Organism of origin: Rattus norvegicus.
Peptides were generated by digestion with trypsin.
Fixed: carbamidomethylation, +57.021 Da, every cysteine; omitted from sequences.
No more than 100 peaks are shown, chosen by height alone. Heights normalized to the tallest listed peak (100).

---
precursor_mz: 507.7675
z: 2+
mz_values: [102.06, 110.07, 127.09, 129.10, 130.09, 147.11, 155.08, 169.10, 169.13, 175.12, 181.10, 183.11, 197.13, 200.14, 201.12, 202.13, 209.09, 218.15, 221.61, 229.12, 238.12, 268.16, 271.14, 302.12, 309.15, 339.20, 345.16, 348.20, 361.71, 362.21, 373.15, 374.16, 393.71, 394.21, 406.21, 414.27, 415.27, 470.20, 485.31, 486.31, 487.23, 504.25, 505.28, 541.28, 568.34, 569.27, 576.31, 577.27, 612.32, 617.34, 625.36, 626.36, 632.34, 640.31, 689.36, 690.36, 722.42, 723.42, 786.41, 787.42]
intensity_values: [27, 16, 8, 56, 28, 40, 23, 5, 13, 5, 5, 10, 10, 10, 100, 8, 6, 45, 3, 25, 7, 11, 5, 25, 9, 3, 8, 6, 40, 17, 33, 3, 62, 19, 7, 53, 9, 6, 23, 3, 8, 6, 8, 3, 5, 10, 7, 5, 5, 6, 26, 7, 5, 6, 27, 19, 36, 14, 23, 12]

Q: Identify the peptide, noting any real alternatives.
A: VEPGM[+15.9949]APVAK
Conf.: 99%

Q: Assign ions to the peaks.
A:
102.06: immonium E
127.09: int. PG-CO
129.10: y(1)-H2O
130.09: y(1)-NH3
147.11: y(1)
155.08: int. PG
169.10: int. AP
169.13: int. PV-CO
197.13: int. PV
200.14: y(2)-H2O
201.12: a(2)
202.13: a(2) iso1
218.15: y(2)
229.12: b(2)
268.16: int. APV
302.12: int. PGM[+15.9949]
339.20: int. APVA
361.71: y(8)-CH4SO++
362.21: y(8)-CH4SO++ iso1
373.15: int. PGM[+15.9949]A
374.16: int. PGM[+15.9949]A iso1
393.71: y(8)++
394.21: y(8)++ iso1
414.27: y(4)
415.27: y(4) iso1
470.20: int. PGM[+15.9949]AP
485.31: y(5)
486.31: y(5) iso1
568.34: y(6)-CH4SO
569.27: int. PGM[+15.9949]APV
625.36: y(7)-CH4SO
626.36: y(7)-CH4SO iso1
632.34: y(6)
689.36: y(7)
690.36: y(7) iso1
722.42: y(8)-CH4SO
723.42: y(8)-CH4SO iso1
786.41: y(8)
787.42: y(8) iso1

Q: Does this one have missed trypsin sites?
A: The peptide contains none.

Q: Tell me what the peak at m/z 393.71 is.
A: What appears at m/z 393.71 is y(8)++, namely the last 8 residues (PGMAPVAK), charge 2+.

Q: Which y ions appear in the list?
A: y1, y2, y4, y5, y6, y7 and y8.

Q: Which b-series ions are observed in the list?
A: b2.